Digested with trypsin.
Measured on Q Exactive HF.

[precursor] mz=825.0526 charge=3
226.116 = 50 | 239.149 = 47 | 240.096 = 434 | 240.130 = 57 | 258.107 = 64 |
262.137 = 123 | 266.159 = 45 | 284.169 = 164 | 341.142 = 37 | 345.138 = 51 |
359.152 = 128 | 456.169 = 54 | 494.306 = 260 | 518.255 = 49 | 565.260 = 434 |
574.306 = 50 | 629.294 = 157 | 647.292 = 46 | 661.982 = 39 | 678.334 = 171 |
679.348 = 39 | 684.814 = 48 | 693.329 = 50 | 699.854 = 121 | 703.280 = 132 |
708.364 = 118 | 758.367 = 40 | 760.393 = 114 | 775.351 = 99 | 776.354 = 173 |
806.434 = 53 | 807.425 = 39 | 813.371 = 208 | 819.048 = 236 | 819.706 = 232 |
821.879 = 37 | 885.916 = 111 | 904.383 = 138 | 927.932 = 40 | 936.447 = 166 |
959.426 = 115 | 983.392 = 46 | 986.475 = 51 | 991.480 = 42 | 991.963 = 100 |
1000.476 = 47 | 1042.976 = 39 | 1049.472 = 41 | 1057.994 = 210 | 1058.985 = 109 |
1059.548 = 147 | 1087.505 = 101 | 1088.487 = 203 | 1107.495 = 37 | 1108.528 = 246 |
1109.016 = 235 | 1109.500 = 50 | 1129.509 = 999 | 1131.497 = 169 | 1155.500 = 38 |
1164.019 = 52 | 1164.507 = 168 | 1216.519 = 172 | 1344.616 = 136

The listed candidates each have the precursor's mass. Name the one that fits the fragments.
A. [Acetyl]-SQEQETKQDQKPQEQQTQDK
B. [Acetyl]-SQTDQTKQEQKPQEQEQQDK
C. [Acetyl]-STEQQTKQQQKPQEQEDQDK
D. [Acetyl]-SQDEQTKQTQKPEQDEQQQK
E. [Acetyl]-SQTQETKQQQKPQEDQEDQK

Select B ([Acetyl]-SQTDQTKQEQKPQEQEQQDK). Count the b and y ions that match: 7 for A, 20 for B, 3 for C, 10 for D and 7 for E.

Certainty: 0.99
Annotation:
1129.51,y9
565.26,y9++
240.10,b2-H2O
1108.53,y18++
819.05,prec-H2O+++
1057.99,y17++
813.37,b7-H2O
1088.49,b9
776.35,b13-H2O++
1216.52,b10
936.45,y15++
629.29,y5-H2O
904.38,y7
1344.62,b11
703.28,b6
359.15,b3
262.14,y2
959.43,b8
885.92,y14++
991.96,y16-NH3++
775.35,y6
258.11,b2
456.17,b4-H2O
1164.02,b19++
345.14,internal-QTD
693.33,y11++
226.12,internal-PQ
518.26,y4
684.81,y11-NH3++
1000.48,y16++
647.29,y5
991.48,y16-H2O++
1049.47,y17-NH3++
927.93,y15-NH3++
1155.50,b19-NH3++
341.14,b3-H2O
821.88,y13++